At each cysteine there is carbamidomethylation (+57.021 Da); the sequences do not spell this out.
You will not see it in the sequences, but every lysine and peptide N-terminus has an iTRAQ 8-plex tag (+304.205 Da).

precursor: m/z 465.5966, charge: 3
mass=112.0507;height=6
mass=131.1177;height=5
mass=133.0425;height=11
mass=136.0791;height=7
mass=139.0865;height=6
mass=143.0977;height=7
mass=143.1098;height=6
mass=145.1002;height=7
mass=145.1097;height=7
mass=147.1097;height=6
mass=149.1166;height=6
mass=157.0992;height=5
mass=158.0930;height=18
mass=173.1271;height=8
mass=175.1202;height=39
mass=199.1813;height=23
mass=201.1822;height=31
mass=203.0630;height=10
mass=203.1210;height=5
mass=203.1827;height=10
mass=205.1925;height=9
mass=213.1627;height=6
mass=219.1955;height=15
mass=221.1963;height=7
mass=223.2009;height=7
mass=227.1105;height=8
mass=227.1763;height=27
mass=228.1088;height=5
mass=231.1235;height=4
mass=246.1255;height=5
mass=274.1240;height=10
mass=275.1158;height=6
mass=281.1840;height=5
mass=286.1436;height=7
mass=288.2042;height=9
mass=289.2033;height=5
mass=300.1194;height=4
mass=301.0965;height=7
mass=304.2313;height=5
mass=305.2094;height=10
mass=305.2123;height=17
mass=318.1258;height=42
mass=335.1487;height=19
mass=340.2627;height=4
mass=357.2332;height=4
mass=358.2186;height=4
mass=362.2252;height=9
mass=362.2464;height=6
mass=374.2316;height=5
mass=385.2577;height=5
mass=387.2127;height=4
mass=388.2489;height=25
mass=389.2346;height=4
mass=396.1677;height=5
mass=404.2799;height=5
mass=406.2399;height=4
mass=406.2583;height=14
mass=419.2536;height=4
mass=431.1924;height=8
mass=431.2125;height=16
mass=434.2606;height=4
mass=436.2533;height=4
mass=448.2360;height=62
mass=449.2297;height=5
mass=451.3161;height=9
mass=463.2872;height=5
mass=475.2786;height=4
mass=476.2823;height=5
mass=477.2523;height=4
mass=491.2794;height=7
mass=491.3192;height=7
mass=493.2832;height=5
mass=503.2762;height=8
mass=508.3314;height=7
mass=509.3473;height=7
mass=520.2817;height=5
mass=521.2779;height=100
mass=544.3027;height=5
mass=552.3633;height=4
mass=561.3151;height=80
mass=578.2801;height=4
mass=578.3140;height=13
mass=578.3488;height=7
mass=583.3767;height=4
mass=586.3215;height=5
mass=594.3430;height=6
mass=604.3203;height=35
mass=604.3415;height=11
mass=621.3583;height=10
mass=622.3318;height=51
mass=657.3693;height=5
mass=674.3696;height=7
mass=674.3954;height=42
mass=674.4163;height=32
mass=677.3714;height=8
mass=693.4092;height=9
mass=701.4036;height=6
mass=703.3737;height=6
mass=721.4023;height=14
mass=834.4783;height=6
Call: TDTVLILCR
Estimated probability: 99%
Formula: C53[13C]7H107N16[15N]O18S
Calculated monoisotopic mass: 1393.7906 Da
Precursor error: -16.2 ppm
Explained intensity: 54%
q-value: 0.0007
From protein: Calcyclin-binding protein (CACYBP, A0ABI7WFD6)
Precursor neutral mass: 1393.768 Da
Residues whose order the peaks leave open: none
What each peak is: y1 +R = 175.1202; y2 +C = 335.1487; y3 +L = 448.2360; y4 +I = 561.3151; y5 +L = 674.3954; b1 +T = 406.2583; b2 +D = 521.2779; b3 +T = 622.3318; b4 +V = 721.4023; b5 +L = 834.4783; y1-NH3 = 158.0930; y2-NH3 = 318.1258; y3-NH3 = 431.2125; y5-NH3 = 657.3693; b2-H2O = 503.2762; b3-H2O = 604.3203; a2 = 493.2832; a3 = 594.3430; a4 = 693.4092; LI-CO internal = 199.1813; LI internal = 227.1763; imm. C(cam) = 133.0425; whole tag = 305.2123

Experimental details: Material from Felis catus was analysed. The sample: time: 7 days post-infection. Protease: trypsin. Data were collected on TripleTOF 5600.